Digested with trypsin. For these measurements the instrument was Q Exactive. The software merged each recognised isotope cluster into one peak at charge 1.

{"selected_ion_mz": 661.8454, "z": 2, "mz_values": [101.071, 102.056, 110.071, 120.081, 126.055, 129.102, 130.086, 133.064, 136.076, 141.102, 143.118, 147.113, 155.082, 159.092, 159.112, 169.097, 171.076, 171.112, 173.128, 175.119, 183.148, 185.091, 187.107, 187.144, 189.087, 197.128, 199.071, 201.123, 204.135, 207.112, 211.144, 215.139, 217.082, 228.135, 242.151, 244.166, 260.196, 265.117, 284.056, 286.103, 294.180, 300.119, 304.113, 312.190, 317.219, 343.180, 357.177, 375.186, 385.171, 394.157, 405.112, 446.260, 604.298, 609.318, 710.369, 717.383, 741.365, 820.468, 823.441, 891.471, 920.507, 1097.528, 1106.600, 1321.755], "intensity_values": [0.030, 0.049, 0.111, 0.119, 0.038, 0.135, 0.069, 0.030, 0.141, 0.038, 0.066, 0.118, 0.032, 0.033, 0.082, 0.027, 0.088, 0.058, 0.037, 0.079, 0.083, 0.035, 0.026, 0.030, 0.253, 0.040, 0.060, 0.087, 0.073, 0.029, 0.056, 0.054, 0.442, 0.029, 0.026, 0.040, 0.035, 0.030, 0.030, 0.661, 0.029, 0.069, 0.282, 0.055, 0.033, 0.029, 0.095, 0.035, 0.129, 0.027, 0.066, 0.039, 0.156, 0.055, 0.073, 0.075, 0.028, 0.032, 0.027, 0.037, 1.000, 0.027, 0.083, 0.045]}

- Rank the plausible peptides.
  SESVPLTYEIGK
Conf.: 99%

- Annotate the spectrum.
  y1 at 147.113, y2 at 204.135, y3 at 317.219, y4 at 446.260, y5 at 609.318, y6 at 710.369, y8 at 920.507, y10 at 1106.600, b2 at 217.082, b3 at 304.113, y1-H2O at 129.102, y1-NH3 at 130.086, y2-NH3 at 187.107, b2-H2O at 199.071, b3-H2O at 286.103, b4-H2O at 385.171, a2 at 189.087, internal-IG-CO at 143.118, internal-IG at 171.112, internal-PL-CO at 183.148, internal-LT-CO at 187.144, internal-VP at 197.128, internal-PL at 211.144, internal-LT at 215.139, internal-TY at 265.117, internal-PLT-H2O at 294.180, internal-PLT at 312.190, internal-TYE at 394.157, internal-PLTYE at 604.298, internal-PLTYEI at 717.383, imm. E at 102.056, imm. Y at 136.076

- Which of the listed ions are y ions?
  y1, y2, y3, y4, y5, y6, y8 and y10.

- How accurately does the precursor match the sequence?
  Error -0.2 ppm vs. calculated m/z 661.8456.

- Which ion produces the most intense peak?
  m/z 920.507 corresponds to y8, i.e. the last 8 residues (PLTYEIGK), charge 1+.

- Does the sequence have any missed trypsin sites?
  None.